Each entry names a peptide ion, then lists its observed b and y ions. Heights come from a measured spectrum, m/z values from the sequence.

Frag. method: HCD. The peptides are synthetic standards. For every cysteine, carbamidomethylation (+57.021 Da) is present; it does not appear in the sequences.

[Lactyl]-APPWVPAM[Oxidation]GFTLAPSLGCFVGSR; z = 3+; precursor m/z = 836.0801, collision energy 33
* 144.066 -> 4 "b1"
* 175.119 -> 100 "y1"
* 241.118 -> 26 "b2"
* 319.172 -> 15 "y3"
* 338.171 -> 9 "b3"
* 418.241 -> 6 "y4"
* 524.250 -> 10 "b4"
* 623.319 -> 7 "b5"
* 782.361 -> 11 "y7"

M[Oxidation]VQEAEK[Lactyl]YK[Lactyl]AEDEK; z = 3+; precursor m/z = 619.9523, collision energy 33
* 147.113 -> 22 "y1"
* 247.111 -> 13 "b2"
* 276.155 -> 39 "y2"
* 375.170 -> 25 "b3"
* 391.182 -> 29 "y3"
* 396.193 -> 10 "y6(2+)"
* 477.724 -> 14 "y7(2+)"
* 504.212 -> 27 "b4"
* 520.225 -> 25 "y4"
* 575.249 -> 24 "b5"
* 577.782 -> 7 "y8(2+)"
* 591.262 -> 100 "y5"
* 704.292 -> 27 "b6"
* 791.378 -> 81 "y6"
* 904.408 -> 12 "b7"
* 954.441 -> 75 "y7"
* 1067.471 -> 13 "b8"
* 1154.558 -> 9 "y8"
* 1354.637 -> 2 "y10"

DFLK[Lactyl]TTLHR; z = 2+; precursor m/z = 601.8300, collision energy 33
* 175.119 -> 47 "y1"
* 263.103 -> 49 "b2"
* 312.178 -> 17 "y2"
* 376.187 -> 4 "b3"
* 414.240 -> 17 "y6(2+)"
* 425.262 -> 11 "y3"
* 470.782 -> 18 "y7(2+)"
* 526.310 -> 32 "y4"
* 544.317 -> 3 "y8(2+)"
* 576.303 -> 3 "b4"
* 627.357 -> 100 "y5"
* 827.473 -> 80 "y6"
* 940.557 -> 38 "y7"

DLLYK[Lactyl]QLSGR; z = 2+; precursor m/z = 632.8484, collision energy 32
* 175.119 -> 53 "y1"
* 229.118 -> 100 "b2"
* 232.140 -> 17 "y2"
* 319.172 -> 23 "y3"
* 342.202 -> 37 "b3"
* 380.719 -> 4 "y6(2+)"
* 432.257 -> 17 "y4"
* 462.251 -> 19 "y7(2+)"
* 505.266 -> 6 "b4"
* 518.793 -> 10 "y8(2+)"
* 560.315 -> 77 "y5"
* 760.431 -> 76 "y6"
* 923.495 -> 99 "y7"
* 946.524 -> 2 "b7"
* 1036.579 -> 54 "y8"

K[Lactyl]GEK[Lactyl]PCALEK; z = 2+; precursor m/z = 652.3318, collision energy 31
* 147.113 -> 100 "y1"
* 258.145 -> 93 "b2"
* 276.155 -> 51 "y2"
* 310.657 -> 24 "y5(2+)"
* 387.187 -> 97 "b3"
* 389.239 -> 15 "y3"
* 460.277 -> 30 "y4"
* 552.274 -> 2 "y9(2+)"
* 587.304 -> 25 "b4"
* 684.356 -> 4 "b5"
* 717.360 -> 1 "y6"
* 1046.519 -> 3 "y8"
* 1103.540 -> 11 "y9"

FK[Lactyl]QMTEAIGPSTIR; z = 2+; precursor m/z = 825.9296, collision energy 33
* 175.119 -> 74 "y1"
* 288.203 -> 14 "y2"
* 348.192 -> 82 "b2"
* 476.250 -> 40 "b3"
* 476.283 -> 7 "y4"
* 573.336 -> 19 "y5"
* 630.357 -> 100 "y6"
* 738.874 -> 15 "b13(2+)"
* 743.441 -> 38 "y7"
* 814.478 -> 47 "y8"
* 943.521 -> 31 "y9"
* 1044.568 -> 75 "y10"
* 1175.609 -> 61 "y11"
* 1303.667 -> 79 "y12"

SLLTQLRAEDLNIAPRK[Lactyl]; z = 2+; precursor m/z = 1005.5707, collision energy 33
* 201.123 -> 4 "b2"
* 314.207 -> 4 "b3"
* 734.412 -> 3 "b13(2+)"
* 734.418 -> 3 "y12(2+)"
* 770.452 -> 43 "y6"
* 883.536 -> 24 "y7"
* 1012.579 -> 42 "b9"
* 1127.605 -> 100 "y9"
* 1198.643 -> 6 "y10"
* 1240.690 -> 80 "b11"

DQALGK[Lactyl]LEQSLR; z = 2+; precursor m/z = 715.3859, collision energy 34
* 175.119 -> 16 "y1"
* 244.093 -> 66 "b2"
* 288.203 -> 4 "y2"
* 315.130 -> 52 "b3"
* 375.235 -> 6 "y3"
* 428.214 -> 3 "b4"
* 485.235 -> 2 "b5"
* 503.294 -> 10 "y4"
* 558.325 -> 1 "y9(2+)"
* 632.336 -> 18 "y5"
* 685.352 -> 1 "b6"
* 745.420 -> 33 "y6"
* 945.536 -> 14 "y7"
* 1002.558 -> 100 "y8"
* 1115.642 -> 35 "y9"
* 1186.679 -> 31 "y10"

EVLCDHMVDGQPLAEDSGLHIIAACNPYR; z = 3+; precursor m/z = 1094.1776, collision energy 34
* 175.119 -> 24 "y1"
* 229.118 -> 24 "b2"
* 342.202 -> 6 "b3"
* 435.235 -> 11 "y3"
* 549.278 -> 5 "y4"
* 607.809 -> 12 "y10(2+)"
* 642.771 -> 3 "b11(2+)"
* 709.309 -> 12 "y5"
* 736.377 -> 12 "y13(2+)"
* 754.319 -> 21 "b6"
* 780.346 -> 23 "y6"
* 851.383 -> 55 "y7"
* 858.412 -> 3 "y15(2+)"
* 885.359 -> 14 "b7"
* 893.931 -> 4 "y16(2+)"
* 964.467 -> 100 "y8"
* 984.428 -> 14 "b8"
* 998.999 -> 29 "y18(2+)"
* 1077.551 -> 62 "y9"
* 1091.539 -> 5 "y20(2+)"
* 1099.455 -> 15 "b9"
* 1102.491 -> 8 "b20(2+)"
* 1149.053 -> 7 "y21(2+)"
* 1156.476 -> 8 "b10"
* 1198.587 -> 11 "y22(2+)"
* 1214.610 -> 42 "y10"
* 1264.107 -> 4 "y23(2+)"
* 1284.535 -> 36 "b11"
* 1327.694 -> 4 "y11"
* 1384.715 -> 11 "y12"
* 1471.747 -> 10 "y13"
* 1586.774 -> 11 "y14"
* 1715.817 -> 10 "y15"
* 1786.854 -> 10 "y16"
* 1996.991 -> 4 "y18"

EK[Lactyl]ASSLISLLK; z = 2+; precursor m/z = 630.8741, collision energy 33
* 147.113 -> 23 "y1"
* 260.197 -> 21 "y2"
* 288.137 -> 1 "b5(2+)"
* 330.166 -> 21 "b2"
* 373.281 -> 13 "y3"
* 401.203 -> 10 "b3"
* 460.313 -> 43 "y4"
* 566.353 -> 6 "y10(2+)"
* 573.397 -> 17 "y5"
* 686.481 -> 9 "y6"
* 773.513 -> 26 "y7"
* 860.545 -> 64 "y8"
* 931.582 -> 100 "y9"

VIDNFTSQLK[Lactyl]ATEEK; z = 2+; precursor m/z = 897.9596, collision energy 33
* 147.113 -> 19 "y1"
* 213.160 -> 44 "b2"
* 276.155 -> 26 "y2"
* 328.187 -> 24 "b3"
* 405.198 -> 18 "y3"
* 442.230 -> 19 "b4"
* 506.246 -> 69 "y4"
* 577.283 -> 90 "y5"
* 589.298 -> 21 "b5"
* 690.346 -> 4 "b6"
* 777.399 -> 89 "y6"
* 890.483 -> 48 "y7"
* 1018.542 -> 23 "y8"
* 1105.573 -> 87 "y9"
* 1206.621 -> 100 "y10"
* 1353.690 -> 30 "y11"
* 1467.733 -> 17 "y12"
* 1582.760 -> 36 "y13"

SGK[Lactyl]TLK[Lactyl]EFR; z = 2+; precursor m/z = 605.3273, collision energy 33
* 145.061 -> 4 "b2"
* 175.119 -> 53 "y1"
* 322.187 -> 20 "y2"
* 326.177 -> 4 "y4(2+)"
* 345.177 -> 41 "b3"
* 382.719 -> 1 "y5(2+)"
* 446.225 -> 5 "b4"
* 451.230 -> 19 "y3"
* 559.309 -> 3 "b5"
* 651.346 -> 37 "y4"
* 764.430 -> 47 "y5"
* 865.478 -> 100 "y6"
* 1065.594 -> 7 "y7"
* 1122.615 -> 1 "y8"

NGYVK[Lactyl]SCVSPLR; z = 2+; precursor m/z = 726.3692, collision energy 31
* 172.072 -> 35 "b2"
* 175.119 -> 32 "y1"
* 288.203 -> 4 "y2"
* 335.135 -> 100 "b3"
* 385.256 -> 22 "y3"
* 434.203 -> 10 "b4"
* 472.288 -> 31 "y4"
* 571.356 -> 17 "y5"
* 634.320 -> 3 "b5"
* 640.837 -> 8 "y10(2+)"
* 669.348 -> 1 "y11(2+)"
* 721.352 -> 3 "b6"
* 818.419 -> 3 "y7"
* 1018.535 -> 1 "y8"
* 1067.483 -> 1 "b9"
* 1337.688 -> 4 "y11"

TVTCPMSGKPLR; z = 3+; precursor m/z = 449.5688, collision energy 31
* 175.119 -> 65 "y1"
* 193.132 -> 4 "y3(2+)"
* 201.123 -> 65 "b2"
* 288.203 -> 5 "y2"
* 329.206 -> 13 "y6(2+)"
* 385.256 -> 18 "y3"
* 394.726 -> 12 "y7(2+)"
* 443.252 -> 100 "y8(2+)"
* 462.202 -> 1 "b4"
* 523.268 -> 32 "y9(2+)"
* 570.372 -> 9 "y5"
* 573.792 -> 45 "y10(2+)"
* 623.326 -> 12 "y11(2+)"
* 657.404 -> 27 "y6"
* 788.445 -> 9 "y7"
* 885.497 -> 100 "y8"